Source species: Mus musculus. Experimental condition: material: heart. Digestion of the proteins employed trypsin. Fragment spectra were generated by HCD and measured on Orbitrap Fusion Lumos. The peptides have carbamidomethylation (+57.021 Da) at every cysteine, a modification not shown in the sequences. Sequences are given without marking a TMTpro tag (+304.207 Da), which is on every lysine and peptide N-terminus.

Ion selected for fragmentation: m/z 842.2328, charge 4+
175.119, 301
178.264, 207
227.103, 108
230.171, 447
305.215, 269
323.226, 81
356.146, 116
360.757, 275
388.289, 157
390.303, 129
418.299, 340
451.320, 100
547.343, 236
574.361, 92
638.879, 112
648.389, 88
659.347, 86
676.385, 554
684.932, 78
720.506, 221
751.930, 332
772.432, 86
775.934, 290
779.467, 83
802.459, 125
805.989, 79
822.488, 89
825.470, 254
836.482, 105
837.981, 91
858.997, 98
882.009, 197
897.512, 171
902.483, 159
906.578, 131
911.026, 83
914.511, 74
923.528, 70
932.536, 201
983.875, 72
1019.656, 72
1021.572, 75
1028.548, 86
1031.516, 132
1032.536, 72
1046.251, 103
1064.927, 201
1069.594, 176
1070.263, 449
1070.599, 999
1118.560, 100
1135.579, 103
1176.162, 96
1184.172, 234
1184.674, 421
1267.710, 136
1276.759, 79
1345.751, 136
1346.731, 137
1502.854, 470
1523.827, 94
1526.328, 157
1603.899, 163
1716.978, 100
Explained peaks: 175.119 = y1 +R, 720.506 = y3 +KL, 360.757 = y3++, 906.578 = y5 +AD, 1019.656 = y6 +L, 574.361 = y7++ +Q, 1276.759 = y8 +E, 638.879 = y8++, 1502.854 = y10 +PE, 751.930 = y10++, 1603.899 = y11 +T, 802.459 = y11++, 1716.978 = y12 +L, 858.997 = y12++, 897.512 = y18+++, 418.299 = b1 +L, 547.343 = b2 +E, 676.385 = b3 +E, 902.483 = b5 +PE, 1031.516 = b6 +E, 1118.560 = b7 +S, 775.934 = b8++ +K, 825.470 = b9++ +V, 882.009 = b10++ +L, 932.536 = b11++ +T, 923.528 = b11-H2O++, 390.303 = a1, 648.389 = a3, 837.981 = precursor-NH3++++, 227.103 = int. EP, 356.146 = int. EEP, 305.215 = cleaved tag
Best match: LEEPEESKVLTPEEQLADKLR
Chance of being right: 0.99
Also possible: none
Modified residues: only the fixed ones; Elemental formula: C130[13C]21H252N30[15N]6O48; Theoretical neutral mass: 3364.8911 Da; Precursor error: +3.3 ppm; Intensity explained: 52%; Bonds covered: 16 of 20; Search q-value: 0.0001